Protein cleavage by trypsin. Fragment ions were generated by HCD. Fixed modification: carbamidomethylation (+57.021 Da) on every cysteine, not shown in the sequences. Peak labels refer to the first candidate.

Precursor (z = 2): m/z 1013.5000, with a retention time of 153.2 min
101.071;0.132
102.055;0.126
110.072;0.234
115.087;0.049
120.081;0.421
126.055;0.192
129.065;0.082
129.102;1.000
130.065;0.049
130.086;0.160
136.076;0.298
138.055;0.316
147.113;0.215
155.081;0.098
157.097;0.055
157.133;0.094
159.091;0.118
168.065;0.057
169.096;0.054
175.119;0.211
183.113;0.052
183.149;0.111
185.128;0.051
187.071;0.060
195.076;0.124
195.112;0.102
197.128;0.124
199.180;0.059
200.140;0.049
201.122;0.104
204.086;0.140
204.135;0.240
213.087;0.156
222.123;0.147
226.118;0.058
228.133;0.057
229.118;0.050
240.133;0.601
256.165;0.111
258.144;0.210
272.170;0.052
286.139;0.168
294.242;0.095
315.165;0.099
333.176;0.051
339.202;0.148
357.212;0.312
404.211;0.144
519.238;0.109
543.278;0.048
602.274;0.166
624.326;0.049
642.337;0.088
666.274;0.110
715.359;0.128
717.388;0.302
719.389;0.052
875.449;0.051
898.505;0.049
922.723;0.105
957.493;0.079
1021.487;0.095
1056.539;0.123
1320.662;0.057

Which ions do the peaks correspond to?
147.113 y1
204.135 y2
333.176 y3
404.211 y4
519.238 y5
666.274 y6
1021.487 y9
258.144 b2
357.212 b3
543.278 b5
642.337 b6
624.326 b11 2+
129.102 y1-H2O
130.086 y1-NH3
315.165 y3-H2O
602.274 y6-CH4SO
715.359 y7-CH4SO
1320.662 y12-CH4SO
240.133 b2-H2O
339.202 b3-H2O
102.055 a1
286.139 int(VGE)
136.076 imm. Y

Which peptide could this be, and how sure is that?
#1 EKVGEVTYVELLM[+15.9949]DAEGK	0.90